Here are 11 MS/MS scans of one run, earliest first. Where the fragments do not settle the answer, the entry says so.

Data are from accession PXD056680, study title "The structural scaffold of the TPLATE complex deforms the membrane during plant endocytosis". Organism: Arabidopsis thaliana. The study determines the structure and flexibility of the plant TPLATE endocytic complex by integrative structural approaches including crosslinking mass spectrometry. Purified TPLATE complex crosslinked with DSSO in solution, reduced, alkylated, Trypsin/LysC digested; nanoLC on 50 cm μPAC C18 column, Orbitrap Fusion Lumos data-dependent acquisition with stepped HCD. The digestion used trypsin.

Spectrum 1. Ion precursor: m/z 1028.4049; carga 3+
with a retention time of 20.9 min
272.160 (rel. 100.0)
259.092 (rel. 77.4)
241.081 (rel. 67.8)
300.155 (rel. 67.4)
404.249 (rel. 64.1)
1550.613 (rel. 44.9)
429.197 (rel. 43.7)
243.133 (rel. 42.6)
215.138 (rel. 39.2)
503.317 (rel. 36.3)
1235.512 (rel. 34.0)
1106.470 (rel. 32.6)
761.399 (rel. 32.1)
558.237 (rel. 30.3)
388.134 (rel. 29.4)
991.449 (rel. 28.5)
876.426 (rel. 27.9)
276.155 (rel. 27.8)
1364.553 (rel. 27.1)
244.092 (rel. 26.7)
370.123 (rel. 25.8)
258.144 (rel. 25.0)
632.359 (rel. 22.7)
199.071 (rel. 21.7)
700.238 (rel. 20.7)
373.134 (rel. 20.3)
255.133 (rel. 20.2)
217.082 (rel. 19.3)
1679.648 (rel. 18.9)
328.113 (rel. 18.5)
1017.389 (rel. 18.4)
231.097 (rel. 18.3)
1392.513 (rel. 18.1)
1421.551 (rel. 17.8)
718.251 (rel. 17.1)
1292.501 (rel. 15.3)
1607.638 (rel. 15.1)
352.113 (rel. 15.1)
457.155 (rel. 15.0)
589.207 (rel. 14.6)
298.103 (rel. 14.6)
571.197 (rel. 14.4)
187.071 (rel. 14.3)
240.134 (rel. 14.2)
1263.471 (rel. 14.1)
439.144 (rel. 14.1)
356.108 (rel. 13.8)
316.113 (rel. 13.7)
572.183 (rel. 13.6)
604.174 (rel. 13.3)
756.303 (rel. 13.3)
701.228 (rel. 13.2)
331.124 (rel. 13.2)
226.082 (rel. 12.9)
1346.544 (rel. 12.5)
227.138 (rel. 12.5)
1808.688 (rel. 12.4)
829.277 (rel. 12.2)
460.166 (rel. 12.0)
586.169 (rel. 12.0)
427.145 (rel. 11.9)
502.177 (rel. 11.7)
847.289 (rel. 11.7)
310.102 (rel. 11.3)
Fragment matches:
internal-EG 187.071
internal-ES-H2O 199.071
internal-ES 217.082
internal-EN-H2O 226.082
internal-EE-CO 231.097
internal-EE-H2O 241.081
internal-EN 244.092
y2-H2O 258.144
internal-EE 259.092
a2 272.160
y2 276.155
internal-EEG-H2O 298.103
b2 300.155
internal-EEG 316.113
internal-SEN 331.124
internal-EEE-H2O 370.123
internal-ENE 373.134
internal-EEE 388.134
y3 404.249
b3 429.197
internal-ESEN 460.166
internal-ENEE 502.177
y4 503.317
b4 558.237
y5 632.359
b6-H2O 756.303
y6 761.399
y7 876.426
y8 991.449
b8 1017.389
y9 1106.470
y10 1235.512
y21^2+ 1263.471
y11-H2O 1346.544
y11 1364.553
y23^2+ 1392.513
y13 1550.613
y14 1679.648
y15 1808.688
Putative IDs:
- [+57.0215]-IEEESENEEEEEGEEEDDDEEVKEK, fair, 65%
- IE[+57.0215]EESENEEEEEGEEEDDDEEVKEK, speculative, 5%
Positional isomers that this scan does not fully resolve.

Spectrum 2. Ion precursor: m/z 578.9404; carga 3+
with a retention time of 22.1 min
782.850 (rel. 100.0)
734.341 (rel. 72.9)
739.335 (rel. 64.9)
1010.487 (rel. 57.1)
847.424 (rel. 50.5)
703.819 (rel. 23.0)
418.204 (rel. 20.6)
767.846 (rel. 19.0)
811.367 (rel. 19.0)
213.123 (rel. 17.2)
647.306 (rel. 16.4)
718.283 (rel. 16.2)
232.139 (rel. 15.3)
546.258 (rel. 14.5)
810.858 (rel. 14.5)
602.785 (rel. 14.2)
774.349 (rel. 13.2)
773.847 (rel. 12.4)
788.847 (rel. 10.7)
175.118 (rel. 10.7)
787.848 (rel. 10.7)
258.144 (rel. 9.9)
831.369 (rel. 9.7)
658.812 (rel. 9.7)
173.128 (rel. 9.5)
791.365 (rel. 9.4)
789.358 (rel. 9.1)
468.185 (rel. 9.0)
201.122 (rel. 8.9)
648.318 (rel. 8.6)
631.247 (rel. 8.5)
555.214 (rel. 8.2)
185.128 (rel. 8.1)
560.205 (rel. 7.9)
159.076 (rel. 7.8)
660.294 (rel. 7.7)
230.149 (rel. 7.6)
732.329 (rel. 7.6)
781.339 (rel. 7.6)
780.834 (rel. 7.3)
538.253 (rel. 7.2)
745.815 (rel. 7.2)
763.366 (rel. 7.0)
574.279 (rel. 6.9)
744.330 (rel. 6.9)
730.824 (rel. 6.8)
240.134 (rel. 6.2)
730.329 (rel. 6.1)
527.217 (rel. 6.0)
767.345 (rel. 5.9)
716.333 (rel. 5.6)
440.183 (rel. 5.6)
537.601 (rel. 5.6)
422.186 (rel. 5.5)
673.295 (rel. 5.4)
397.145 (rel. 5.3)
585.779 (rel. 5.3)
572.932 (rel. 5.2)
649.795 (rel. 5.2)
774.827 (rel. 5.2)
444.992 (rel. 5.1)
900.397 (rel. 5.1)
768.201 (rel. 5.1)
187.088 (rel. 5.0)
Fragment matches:
internal-SA 159.076
internal-IS-CO 173.128
y1 175.118
internal-IS 201.122
a2 230.149
y2 232.139
b2-H2O 240.134
b2 258.144
internal-SDGH 397.145
y4 418.204
y5 546.258
precursor-H2O^3+ 572.932
y10^2+ 574.279
y11^2+ 602.785
y6 647.306
y12^2+ 660.294
y13^2+ 703.819
y7-H2O 716.333
y14-H2O^2+ 730.329
y14-NH3^2+ 730.824
y7 734.341
y14^2+ 739.335
y15-H2O^2+ 773.847
y15-NH3^2+ 774.349
y15^2+ 782.850
y8 847.424
y9 1010.487
Putative IDs:
- [+57.0215]-LSASDGHYISTQGEGR, fair, 75%

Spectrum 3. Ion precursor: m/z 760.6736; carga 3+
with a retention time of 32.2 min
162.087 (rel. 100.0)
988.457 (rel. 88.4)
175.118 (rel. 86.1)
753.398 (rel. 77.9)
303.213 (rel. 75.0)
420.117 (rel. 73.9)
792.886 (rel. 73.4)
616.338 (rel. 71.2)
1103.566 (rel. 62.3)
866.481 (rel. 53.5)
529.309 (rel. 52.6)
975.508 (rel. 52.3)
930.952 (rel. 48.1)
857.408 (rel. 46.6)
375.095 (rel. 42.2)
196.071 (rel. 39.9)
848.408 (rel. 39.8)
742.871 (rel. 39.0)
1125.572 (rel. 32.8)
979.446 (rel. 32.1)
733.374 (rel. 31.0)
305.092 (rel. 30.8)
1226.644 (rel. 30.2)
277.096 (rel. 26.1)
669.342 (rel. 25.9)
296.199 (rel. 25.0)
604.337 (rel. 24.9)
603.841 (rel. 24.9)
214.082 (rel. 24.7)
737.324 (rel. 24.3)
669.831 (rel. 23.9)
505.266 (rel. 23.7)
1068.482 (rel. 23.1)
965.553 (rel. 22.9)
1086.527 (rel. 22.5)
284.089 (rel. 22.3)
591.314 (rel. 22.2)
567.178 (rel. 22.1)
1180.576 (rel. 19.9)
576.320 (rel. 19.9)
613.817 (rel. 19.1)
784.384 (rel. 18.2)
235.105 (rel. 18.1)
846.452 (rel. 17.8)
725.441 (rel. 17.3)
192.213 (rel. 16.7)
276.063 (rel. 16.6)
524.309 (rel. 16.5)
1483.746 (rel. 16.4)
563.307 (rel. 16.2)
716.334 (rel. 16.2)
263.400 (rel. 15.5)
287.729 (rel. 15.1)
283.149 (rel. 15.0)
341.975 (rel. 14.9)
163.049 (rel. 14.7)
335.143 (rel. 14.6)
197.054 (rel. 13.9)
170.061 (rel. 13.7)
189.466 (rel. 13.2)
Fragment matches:
y1 175.118
internal-C[+57.0215]D 276.063
a2 277.096
y2 303.213
b2 305.092
b3 420.117
y4 529.309
y9^2+ 563.307
b4 567.178
y10^2+ 613.817
y5 616.338
y11-NH3^2+ 669.342
y12-H2O^2+ 733.374
y6 753.398
y13-NH3^2+ 784.384
y13^2+ 792.886
y14-H2O^2+ 848.408
y14^2+ 857.408
y7 866.481
y15^2+ 930.952
y8 965.553
y16-H2O^2+ 979.446
y16^2+ 988.457
y17^2+ 1068.482
y9 1125.572
y10 1226.644
y12 1483.746
Putative IDs:
- [+57.0215]-SC[+57.0215]DFETEQTC[+57.0215]VLHSPEKR, good, 85%
Theoretical neutral mass: 2278.9947 Da
Backbone bonds with an ion: 15 of 17
Order taken from the database: E7-Q8, P15-E16

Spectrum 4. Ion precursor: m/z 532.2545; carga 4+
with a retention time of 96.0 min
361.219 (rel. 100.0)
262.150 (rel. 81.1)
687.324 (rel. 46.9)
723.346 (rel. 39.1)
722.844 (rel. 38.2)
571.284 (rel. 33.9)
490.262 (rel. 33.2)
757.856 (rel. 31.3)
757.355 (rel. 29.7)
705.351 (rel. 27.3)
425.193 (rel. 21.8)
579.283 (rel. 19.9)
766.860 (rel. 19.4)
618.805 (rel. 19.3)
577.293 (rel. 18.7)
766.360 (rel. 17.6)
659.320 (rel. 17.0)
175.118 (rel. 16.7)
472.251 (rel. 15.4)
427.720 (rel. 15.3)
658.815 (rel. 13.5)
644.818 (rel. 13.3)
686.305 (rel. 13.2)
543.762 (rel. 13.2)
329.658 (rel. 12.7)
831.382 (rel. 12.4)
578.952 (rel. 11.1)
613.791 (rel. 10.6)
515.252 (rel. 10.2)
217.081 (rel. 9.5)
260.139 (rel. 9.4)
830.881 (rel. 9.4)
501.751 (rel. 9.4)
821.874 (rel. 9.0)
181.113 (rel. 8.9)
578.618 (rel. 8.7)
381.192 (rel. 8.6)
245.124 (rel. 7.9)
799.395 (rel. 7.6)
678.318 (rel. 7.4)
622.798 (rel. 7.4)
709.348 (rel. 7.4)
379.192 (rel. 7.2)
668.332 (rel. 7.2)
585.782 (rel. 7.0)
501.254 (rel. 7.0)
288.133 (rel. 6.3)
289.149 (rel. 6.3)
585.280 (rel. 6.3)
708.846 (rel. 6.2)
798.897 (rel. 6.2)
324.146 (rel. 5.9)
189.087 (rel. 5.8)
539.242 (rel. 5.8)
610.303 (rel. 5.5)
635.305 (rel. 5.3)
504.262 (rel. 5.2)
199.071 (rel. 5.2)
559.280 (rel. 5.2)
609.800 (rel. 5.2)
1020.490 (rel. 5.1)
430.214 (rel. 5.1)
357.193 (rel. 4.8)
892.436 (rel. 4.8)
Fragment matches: no assignments
Putative IDs: none found

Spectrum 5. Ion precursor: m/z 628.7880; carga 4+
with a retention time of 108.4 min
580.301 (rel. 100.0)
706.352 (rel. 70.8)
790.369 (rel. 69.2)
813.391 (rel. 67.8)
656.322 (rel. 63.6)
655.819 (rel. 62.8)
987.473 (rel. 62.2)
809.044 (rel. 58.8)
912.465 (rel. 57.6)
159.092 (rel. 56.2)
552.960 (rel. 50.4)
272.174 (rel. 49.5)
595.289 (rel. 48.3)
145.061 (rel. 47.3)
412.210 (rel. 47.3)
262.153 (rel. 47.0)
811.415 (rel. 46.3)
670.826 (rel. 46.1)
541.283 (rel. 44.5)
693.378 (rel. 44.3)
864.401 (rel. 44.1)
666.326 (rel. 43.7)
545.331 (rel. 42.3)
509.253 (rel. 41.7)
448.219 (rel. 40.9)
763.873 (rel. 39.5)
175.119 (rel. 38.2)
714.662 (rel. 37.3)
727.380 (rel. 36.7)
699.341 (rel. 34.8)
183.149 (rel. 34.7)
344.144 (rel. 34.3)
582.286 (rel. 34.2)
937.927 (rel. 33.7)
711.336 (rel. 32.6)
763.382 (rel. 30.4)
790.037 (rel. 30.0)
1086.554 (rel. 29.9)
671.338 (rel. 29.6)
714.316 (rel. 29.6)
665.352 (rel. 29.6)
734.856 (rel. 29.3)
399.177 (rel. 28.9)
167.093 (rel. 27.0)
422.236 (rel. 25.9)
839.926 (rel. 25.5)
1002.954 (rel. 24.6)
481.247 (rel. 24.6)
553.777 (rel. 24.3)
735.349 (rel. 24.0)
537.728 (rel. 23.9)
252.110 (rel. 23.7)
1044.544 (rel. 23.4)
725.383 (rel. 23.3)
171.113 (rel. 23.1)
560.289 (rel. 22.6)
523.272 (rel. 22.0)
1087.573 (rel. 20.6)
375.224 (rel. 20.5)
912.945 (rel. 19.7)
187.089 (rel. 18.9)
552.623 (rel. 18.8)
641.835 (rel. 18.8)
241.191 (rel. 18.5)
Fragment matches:
b2 145.061
y1 175.119
y2 262.153
y4 448.219
b6 509.253
b11^2+ 537.728
y9^2+ 553.777
y10^2+ 582.286
y5 595.289
y11^2+ 655.819
y11^2+ M+1 656.322
y6 666.326
y12-NH3^2+ 711.336
y18^3+ 714.316
y13^2+ 763.382
y21^3+ 790.037
y21^3+ M+1 790.369
y22^3+ 809.044
y7 813.391
y15^2+ 864.401
y8 912.465
y16^2+ 937.927
Putative IDs:
- SGGGIHEFSDSQFGH[+57.0215]VFAFGESR, good, 90%
Theoretical neutral mass: 2511.1203 Da
Backbone bonds with an ion: 18 of 22
Order taken from the database: G3-I5, S9-D10, G20-E21

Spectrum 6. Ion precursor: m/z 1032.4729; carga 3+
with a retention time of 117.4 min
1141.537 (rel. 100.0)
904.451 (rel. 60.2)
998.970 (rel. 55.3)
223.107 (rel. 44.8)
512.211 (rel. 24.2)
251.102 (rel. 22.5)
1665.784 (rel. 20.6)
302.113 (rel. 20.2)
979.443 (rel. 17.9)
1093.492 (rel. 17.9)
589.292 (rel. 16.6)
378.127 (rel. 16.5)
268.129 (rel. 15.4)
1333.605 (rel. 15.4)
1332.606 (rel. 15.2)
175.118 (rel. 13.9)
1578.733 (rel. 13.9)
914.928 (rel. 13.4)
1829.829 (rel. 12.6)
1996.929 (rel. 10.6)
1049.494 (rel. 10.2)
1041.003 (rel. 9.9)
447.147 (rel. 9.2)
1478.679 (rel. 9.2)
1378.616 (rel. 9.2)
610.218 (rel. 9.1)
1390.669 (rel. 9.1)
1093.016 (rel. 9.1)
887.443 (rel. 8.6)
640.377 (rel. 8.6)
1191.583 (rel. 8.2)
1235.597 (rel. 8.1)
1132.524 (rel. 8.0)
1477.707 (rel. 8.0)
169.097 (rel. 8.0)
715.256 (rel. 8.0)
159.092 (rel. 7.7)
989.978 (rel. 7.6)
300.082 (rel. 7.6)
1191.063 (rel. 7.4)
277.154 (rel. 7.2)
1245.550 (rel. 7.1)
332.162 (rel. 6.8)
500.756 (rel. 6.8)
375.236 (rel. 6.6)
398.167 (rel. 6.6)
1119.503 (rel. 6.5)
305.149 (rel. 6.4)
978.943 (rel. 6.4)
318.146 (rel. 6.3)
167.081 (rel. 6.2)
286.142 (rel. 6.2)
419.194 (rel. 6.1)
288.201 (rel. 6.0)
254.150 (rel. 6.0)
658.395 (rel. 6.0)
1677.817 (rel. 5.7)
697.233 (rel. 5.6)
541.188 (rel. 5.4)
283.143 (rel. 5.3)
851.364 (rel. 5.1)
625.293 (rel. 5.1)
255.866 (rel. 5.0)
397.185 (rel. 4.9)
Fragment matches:
internal-PA 169.097
y1 175.118
a2 223.107
b2 251.102
y5-H2O^2+ 286.142
internal-D[-18.0106]FG 302.113
internal-PAY 332.162
internal-FDD 378.127
b3 398.167
internal-PAYS 419.194
internal-YFDD 541.188
y5 589.292
b5-H2O 610.218
b6 715.256
y8 904.451
y17^2+ 914.928
y19^2+ 998.970
y20^2+ 1049.494
y21^2+ 1093.016
y22-H2O^2+ 1132.524
y22^2+ 1141.537
y23^2+ 1191.063
b24-NH3^2+ 1245.550
y13 1390.669
y14 1477.707
y15 1578.733
y16 1665.784
y19 1996.929
Putative IDs:
- SYFDDSVPSTPAYSTSD[-18.0106]FGGKPFASETPR, fair, 80%

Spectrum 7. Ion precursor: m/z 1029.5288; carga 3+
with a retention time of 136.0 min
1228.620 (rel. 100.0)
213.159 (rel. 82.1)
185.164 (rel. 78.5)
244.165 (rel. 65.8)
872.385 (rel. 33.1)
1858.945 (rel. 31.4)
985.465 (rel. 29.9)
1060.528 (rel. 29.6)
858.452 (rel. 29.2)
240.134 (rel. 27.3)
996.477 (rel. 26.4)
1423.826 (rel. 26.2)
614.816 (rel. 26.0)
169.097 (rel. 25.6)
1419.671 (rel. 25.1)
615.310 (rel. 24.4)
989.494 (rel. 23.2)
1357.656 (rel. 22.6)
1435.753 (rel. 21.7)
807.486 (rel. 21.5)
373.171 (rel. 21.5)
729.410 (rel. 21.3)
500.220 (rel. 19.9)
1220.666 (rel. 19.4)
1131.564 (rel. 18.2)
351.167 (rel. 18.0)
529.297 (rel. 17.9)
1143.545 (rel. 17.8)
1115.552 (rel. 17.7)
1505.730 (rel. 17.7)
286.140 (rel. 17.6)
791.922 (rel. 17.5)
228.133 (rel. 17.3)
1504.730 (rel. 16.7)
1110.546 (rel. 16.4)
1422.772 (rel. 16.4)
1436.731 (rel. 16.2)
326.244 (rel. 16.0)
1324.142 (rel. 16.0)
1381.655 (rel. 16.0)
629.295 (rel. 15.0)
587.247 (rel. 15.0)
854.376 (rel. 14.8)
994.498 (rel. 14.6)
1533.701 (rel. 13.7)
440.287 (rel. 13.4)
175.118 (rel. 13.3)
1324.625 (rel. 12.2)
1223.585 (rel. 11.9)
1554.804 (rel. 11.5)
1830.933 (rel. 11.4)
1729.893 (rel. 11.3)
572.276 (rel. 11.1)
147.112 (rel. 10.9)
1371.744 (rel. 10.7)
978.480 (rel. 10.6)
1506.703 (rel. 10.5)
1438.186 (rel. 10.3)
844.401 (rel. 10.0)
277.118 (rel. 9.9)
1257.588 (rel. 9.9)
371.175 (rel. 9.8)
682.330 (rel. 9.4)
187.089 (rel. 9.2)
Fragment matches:
y1 147.112
internal-PA 169.097
a2 185.164
b2 213.159
internal-IN 228.133
internal-PAA 240.134
y2 244.165
internal-FE 277.118
internal-ID[+57.0215] 286.140
b3 326.244
internal-PAAM 371.175
internal-SID[+57.0215] 373.171
b4 440.287
y4 529.297
internal-PAAMES 587.247
y11^2+ 614.816
y6 729.410
b14^2+ 791.922
b7 807.486
y7 858.452
y8 989.494
y9 1060.528
y10 1131.564
b11 1220.666
y11 1228.620
y23^2+ 1324.142
y12 1357.656
b13 1435.753
y13 1504.730
y13 M+1 1505.730
b15 1729.893
a16 1830.933
b16 1858.945
Putative IDs:
- VIINPNRPSTQTNFFEPAAMESID[+57.0215]IPK, fair, 75%

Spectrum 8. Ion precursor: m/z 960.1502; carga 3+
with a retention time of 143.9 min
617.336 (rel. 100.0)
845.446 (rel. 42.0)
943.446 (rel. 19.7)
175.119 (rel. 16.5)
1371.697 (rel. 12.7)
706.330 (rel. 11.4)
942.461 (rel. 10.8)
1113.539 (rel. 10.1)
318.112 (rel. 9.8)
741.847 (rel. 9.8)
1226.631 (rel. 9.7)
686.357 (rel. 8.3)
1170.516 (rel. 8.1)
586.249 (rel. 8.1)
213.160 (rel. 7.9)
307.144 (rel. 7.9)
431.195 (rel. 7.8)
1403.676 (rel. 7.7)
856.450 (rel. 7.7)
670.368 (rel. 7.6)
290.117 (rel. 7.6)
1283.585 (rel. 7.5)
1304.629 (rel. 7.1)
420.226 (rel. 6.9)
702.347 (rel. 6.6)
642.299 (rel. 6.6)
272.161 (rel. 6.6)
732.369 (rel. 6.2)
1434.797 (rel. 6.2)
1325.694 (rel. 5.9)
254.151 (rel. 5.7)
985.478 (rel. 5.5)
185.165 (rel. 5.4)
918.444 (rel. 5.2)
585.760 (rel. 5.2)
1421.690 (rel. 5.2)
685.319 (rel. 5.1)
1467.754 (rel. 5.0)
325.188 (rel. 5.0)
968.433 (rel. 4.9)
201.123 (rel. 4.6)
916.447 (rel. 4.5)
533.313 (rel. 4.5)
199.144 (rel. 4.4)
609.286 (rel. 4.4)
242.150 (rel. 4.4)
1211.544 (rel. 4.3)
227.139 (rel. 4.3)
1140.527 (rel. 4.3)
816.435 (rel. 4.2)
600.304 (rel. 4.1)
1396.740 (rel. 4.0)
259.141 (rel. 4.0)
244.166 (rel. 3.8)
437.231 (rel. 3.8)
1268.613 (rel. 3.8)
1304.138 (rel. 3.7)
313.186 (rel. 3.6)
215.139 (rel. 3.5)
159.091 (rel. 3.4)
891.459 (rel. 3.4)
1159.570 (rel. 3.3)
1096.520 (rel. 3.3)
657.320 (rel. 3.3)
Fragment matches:
W immonium 159.091
internal-AAV 242.150
a2 244.166
b2-H2O 254.151
b2 272.161
y2-NH3 290.117
y2 307.144
internal-ALQ 313.186
b3-H2O 325.188
y3 420.226
internal-WHI 437.231
y4 533.313
b10^2+ 585.760
b11^2+ 642.299
y5 670.368
b12^2+ 706.330
b13^2+ 741.847
y6 856.450
b8 968.433
y7 985.478
y8-NH3 1096.520
y8 1113.539
b10 1170.516
y9 1226.631
y21^2+ 1268.613
b11 1283.585
y22^2+ 1304.138
y10 1325.694
y11 1396.740
Putative IDs:
- [+57.0215]-LTAEETEHMALQAAVLQEWHILC[+57.0215]K, fair, 65%

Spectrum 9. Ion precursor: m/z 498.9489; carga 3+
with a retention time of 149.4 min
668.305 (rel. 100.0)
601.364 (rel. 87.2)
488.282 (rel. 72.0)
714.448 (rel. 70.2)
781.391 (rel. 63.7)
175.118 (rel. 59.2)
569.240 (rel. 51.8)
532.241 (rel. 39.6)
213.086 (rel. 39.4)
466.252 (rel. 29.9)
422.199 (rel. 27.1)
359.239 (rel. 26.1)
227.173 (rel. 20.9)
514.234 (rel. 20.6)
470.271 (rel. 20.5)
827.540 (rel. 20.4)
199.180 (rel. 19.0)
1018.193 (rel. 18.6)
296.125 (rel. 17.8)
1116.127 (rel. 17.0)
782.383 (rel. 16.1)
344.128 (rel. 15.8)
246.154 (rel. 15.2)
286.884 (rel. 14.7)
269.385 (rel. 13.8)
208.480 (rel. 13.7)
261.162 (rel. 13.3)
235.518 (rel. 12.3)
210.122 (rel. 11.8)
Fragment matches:
y1 175.118
internal-IL-CO 199.180
internal-IL 227.173
y2 246.154
internal-TPD[-18.0106] 296.125
y3 359.239
y4-H2O 470.271
y4 488.282
b6 569.240
y5 601.364
b7 668.305
y6 714.448
b8 781.391
y7 827.540
Putative IDs:
- ATPD[-18.0106]MAVILLEIAR, tentative, 60%
- AT[-18.0106]PDMAVILLEIAR, speculative, 25%
Positional isomers that this scan does not fully resolve.

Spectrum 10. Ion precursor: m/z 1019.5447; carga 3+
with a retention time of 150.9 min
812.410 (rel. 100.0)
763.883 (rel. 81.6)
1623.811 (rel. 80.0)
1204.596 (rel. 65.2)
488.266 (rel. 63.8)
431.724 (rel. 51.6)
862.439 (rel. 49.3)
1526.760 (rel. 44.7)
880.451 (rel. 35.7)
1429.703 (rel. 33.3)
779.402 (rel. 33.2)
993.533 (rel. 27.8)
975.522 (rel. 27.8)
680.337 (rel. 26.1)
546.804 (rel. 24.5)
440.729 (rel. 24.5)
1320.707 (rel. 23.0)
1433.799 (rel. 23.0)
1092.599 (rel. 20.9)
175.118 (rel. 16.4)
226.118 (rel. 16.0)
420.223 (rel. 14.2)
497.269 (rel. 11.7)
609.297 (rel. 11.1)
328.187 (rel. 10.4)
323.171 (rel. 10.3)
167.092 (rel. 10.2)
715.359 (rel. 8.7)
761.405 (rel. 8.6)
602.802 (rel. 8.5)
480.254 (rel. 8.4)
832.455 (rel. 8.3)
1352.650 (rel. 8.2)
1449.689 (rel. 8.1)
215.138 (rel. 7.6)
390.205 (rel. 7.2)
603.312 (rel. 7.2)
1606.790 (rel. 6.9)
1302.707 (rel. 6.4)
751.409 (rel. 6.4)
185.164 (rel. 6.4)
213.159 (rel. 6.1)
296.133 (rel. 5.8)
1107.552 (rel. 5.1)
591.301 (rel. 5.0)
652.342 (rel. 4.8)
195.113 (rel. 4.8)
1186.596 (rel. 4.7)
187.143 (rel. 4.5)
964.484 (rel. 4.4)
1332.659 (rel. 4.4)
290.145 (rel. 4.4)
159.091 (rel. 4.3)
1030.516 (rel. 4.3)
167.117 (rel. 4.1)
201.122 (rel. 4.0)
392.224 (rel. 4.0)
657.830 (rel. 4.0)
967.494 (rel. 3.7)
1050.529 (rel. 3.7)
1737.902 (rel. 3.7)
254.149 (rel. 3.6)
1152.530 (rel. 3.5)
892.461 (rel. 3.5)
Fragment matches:
a1 167.092
internal-PP-CO 167.117
y1 175.118
internal-IV-CO 185.164
internal-TI-CO 187.143
internal-PP 195.113
internal-VT 201.122
internal-IV 213.159
internal-TI 215.138
internal-PQ 226.118
y2 290.145
b2 296.133
internal-PPQ 323.171
internal-VLD 328.187
b7^2+ 390.205
internal-PPPQ 420.223
b8-H2O^2+ 431.724
b8^2+ 440.729
b4 480.254
b9-H2O^2+ 488.266
b9^2+ 497.269
b10^2+ 546.804
y5 591.301
y12^2+ 602.802
b5 609.297
a6 652.342
y13-H2O^2+ 657.830
b6 680.337
y14^2+ 715.359
a7 751.409
y7 761.405
y15^2+ 763.883
b7 779.402
y16^2+ 812.410
y8 832.455
b8-H2O 862.439
b8 880.451
b18^2+ 975.522
b9 993.533
y10 1050.529
b10 1092.599
y11 1107.552
y12-H2O 1186.596
y12 1204.596
b12-H2O 1302.707
b12 1320.707
y13 1332.659
y14 1429.703
b13 1433.799
y15 1526.760
y16-NH3 1606.790
y16 1623.811
Putative IDs:
- H[+57.0215]TALEAVTIVLDLPPPQPGSMAGLTSIDR, tentative, 40%
- [+57.0215]-HTALEAVTIVLDLPPPQPGSMAGLTSIDR, speculative, 35%
Positional isomers that this scan does not fully resolve.

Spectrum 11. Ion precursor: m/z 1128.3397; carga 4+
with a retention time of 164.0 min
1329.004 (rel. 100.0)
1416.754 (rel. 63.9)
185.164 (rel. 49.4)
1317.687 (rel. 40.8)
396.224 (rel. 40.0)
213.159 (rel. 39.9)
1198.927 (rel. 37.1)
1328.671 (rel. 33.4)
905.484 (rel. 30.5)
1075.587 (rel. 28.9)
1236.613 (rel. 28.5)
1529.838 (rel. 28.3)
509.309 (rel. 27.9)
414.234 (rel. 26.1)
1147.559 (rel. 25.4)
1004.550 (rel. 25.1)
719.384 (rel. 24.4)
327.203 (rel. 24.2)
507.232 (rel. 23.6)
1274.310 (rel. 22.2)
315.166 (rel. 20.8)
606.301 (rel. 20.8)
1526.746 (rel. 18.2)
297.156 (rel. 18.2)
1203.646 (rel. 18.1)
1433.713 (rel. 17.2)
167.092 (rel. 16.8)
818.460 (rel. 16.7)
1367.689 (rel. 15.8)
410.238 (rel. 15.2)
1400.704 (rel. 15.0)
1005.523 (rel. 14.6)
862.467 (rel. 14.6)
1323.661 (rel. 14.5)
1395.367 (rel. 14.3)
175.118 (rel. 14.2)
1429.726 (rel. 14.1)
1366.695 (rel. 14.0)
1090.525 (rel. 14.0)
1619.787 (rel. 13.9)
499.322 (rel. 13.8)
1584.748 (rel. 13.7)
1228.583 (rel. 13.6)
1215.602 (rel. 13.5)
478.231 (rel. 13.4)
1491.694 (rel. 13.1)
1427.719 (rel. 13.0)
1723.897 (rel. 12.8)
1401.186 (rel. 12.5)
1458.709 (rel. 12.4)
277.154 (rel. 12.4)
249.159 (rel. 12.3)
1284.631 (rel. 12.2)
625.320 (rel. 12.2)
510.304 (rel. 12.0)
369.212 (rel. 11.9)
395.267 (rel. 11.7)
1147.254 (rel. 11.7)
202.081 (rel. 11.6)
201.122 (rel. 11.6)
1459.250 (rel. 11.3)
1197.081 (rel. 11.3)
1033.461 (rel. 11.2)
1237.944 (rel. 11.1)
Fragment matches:
y1 175.118
a2 185.164
internal-SI 201.122
internal-NS 202.081
b2 213.159
internal-IY-CO 249.159
internal-IY 277.154
internal-NSI-H2O 297.156
internal-NSI 315.166
b3 327.203
b4-H2O 396.224
b4 414.234
internal-NSIY 478.231
y4 507.232
b5-H2O 509.309
y5 606.301
y6 719.384
y7 818.460
y15^2+ 862.467
y8 905.484
y9 1004.550
y10 1075.587
y32^3+ 1198.927
y11 1203.646
y33^3+ 1236.613
y34^3+ 1274.310
y12 1317.687
y35^3+ 1328.671
y35^3+ M+1 1329.004
y37^3+ 1395.367
y24^2+ 1400.704
y13 1416.754
y26^2+ 1526.746
y14 1529.838
y28^2+ 1619.787
y15 1723.897
Putative IDs:
- LVNSIYILGVTVADHDNSINVFEC[+57.0215]IH[+57.0215]IVNQAVSVIVTAC[+57.0215]R, good, 85%
Theoretical neutral mass: 4509.3148 Da
Backbone bonds with an ion: 23 of 39
Order taken from the database: L1-V2, G9-V12, A13-D14, H15-D16, N17-I25, T37-C39